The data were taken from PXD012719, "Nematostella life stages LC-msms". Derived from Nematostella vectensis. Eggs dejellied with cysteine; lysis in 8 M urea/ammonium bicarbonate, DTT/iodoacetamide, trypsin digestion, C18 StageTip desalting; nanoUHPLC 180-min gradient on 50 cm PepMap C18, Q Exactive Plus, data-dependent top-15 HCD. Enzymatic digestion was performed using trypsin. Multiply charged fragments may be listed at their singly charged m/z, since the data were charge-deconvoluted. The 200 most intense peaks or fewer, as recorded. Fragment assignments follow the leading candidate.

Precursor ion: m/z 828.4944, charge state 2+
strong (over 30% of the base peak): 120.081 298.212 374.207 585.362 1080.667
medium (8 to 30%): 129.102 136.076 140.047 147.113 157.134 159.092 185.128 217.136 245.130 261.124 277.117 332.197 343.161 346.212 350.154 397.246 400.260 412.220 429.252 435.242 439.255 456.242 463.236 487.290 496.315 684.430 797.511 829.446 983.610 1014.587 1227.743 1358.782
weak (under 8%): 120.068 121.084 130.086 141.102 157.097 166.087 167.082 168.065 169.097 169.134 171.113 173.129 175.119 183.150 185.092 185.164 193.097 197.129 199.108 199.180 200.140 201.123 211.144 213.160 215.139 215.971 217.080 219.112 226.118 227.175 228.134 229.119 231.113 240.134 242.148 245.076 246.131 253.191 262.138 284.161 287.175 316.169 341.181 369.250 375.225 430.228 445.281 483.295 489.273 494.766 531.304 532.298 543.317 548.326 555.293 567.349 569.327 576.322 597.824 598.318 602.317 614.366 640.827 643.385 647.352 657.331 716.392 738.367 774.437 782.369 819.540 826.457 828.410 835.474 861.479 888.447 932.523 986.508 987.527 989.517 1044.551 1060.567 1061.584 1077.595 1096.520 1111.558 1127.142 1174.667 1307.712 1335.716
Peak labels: [(120.081, "imm F"), (121.084, "imm F isotope"), (129.102, "y1-H2O"), (130.086, "y1-NH3"), (147.113, "y1"), (157.097, "internal PS-CO"), (157.134, "a2"), (167.082, "internal PS-H2O"), (169.134, "internal VP-CO"), (183.150, "internal PL-CO"), (185.092, "internal PS"), (185.128, "b2"), (185.164, "internal VL-CO"), (197.129, "internal VP"), (199.180, "internal LI-CO"), (201.123, "internal LD-CO"), (211.144, "internal PL"), (213.160, "internal VL"), (217.136, "internal IM-CO"), (227.175, "internal LI"), (229.119, "internal LD"), (245.130, "internal IM"), (246.131, "internal IM isotope"), (262.138, "y2"), (284.161, "internal PSV"), (298.212, "b3"), (375.225, "y3"), (397.246, "internal PSVL"), (429.252, "b4"), (439.255, "internal PLLD"), (496.315, "internal PSVLV"), (548.326, "a5"), (567.349, "y5-H2O"), (576.322, "b5"), (585.362, "y5"), (614.366, "y11^2"), (684.430, "y6"), (797.511, "y7"), (983.610, "y9"), (1080.667, "y10"), (1227.743, "y11"), (1358.782, "y12")]
Best hit: ALIMFPSVLVPLLDK (99%)
Molecular formula: C80H134N16O19S
Theoretical neutral mass: 1654.9732 Da
Intensity explained: 53%
Cleavages seen: 11 of 14
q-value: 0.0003
Precursor neutral mass: 1654.974 Da